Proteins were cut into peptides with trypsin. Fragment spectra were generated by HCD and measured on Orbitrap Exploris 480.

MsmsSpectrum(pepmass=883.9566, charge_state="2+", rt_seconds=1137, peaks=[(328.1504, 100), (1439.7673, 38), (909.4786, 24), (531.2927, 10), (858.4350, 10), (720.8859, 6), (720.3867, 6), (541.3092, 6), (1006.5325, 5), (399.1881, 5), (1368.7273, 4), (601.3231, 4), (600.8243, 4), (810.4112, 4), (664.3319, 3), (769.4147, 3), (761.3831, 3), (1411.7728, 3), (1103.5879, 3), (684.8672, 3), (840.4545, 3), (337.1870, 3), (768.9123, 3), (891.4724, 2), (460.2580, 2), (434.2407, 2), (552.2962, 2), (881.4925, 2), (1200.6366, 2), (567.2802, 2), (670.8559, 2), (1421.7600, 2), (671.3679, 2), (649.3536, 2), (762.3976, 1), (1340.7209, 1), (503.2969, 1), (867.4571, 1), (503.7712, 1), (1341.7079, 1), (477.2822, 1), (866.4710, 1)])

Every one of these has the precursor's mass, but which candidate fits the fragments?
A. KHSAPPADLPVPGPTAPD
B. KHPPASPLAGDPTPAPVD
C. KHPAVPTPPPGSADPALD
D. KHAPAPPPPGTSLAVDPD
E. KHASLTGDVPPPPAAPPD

Result: E, KHASLTGDVPPPPAAPPD. Matching the b and y ions to the spectrum gives 1 for A, 1 for B, 0 for C, 1 for D and 20 for E.

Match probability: 0.99
Ion assignments: y3 328.1504; y4 399.1881; y6 567.2802; y7 664.3319; y8 761.3831; y9 858.4350; b8 810.4112; b9 909.4786; b10 1006.5325; b10^2 503.7712; b11 1103.5879; b11^2 552.2962; b12 1200.6366; b12^2 600.8243; b13^2 649.3536; b14 1368.7273; b14^2 684.8672; b15 1439.7673; b15^2 720.3867; b16^2 768.9123; b9-H2O 891.4724; b15-H2O 1421.7600; a15 1411.7728; internal PPAA 337.1870; internal PPPAA 434.2407; internal PPPPA 460.2580; internal PPPPAA 531.2927; b12^2 M+1 601.3231; b15^2 M+1 720.8859; b16^2 M+1 769.4147